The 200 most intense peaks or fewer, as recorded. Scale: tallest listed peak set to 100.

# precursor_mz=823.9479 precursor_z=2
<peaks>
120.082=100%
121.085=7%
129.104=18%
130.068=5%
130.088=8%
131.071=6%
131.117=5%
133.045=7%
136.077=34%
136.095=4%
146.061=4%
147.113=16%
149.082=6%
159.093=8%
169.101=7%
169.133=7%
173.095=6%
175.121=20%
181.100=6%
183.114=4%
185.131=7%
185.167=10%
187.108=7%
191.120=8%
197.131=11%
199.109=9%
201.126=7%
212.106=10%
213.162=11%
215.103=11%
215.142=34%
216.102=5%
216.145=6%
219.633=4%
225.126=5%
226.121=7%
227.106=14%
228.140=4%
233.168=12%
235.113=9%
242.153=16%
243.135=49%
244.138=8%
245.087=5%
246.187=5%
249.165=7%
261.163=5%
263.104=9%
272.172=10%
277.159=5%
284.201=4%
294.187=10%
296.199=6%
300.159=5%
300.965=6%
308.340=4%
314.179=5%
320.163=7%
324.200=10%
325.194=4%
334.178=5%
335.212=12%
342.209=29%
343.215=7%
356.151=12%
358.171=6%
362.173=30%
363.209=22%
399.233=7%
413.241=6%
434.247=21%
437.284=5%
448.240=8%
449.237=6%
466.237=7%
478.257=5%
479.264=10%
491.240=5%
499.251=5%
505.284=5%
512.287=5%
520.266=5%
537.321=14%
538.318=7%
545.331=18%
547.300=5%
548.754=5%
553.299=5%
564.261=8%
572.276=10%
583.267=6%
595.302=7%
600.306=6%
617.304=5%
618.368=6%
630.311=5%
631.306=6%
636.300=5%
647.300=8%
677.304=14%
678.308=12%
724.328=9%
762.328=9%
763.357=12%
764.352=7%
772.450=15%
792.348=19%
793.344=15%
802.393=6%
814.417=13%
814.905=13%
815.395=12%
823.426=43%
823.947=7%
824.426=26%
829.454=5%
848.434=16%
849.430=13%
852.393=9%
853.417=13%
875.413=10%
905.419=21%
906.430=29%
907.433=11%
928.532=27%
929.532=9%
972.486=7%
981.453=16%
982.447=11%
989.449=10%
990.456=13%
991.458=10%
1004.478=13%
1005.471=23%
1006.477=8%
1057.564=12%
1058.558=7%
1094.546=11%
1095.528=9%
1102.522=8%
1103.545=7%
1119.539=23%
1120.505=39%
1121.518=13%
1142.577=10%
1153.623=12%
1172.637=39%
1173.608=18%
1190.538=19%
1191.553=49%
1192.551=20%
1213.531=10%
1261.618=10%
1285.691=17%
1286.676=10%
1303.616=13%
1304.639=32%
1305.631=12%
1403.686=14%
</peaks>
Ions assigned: y1 147.113, y5 545.331, y7 772.450, y9 928.532, y11 1172.637, y12 1285.691, b2 215.103, b3 362.173, b8 875.413, b9 989.449, b10 1102.522, y1-NH3 130.088, b5-H2O 572.276, a2 187.108, a3 334.178, IGLE internal 413.241, imm F 120.082, imm F 13C 121.085, y9 13C 929.532
Likeliest peptide: VDFIDEGVNIGLEVK (prob. 0.99)
PTMs: none | Precursor mass error: +15.1 ppm | Bonds covered: 8 of 14 | Protein: Serine hydroxymethyltransferase, mitochondrial (SHMT2, P34897) | Protein positions: 445-459 | Termini: one end was not made by the enzyme | Stretches of unproven order: V1-D2, D5-E6, G7-V8, G11-V14

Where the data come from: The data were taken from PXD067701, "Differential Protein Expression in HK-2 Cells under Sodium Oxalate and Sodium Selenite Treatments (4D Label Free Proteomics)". The sample was obtained from Homo sapiens. The sample: strain: HK-2; material: cells. Enzymatic digestion was performed using trypsin. Instrument = Q Exactive; fragmentation = HCD.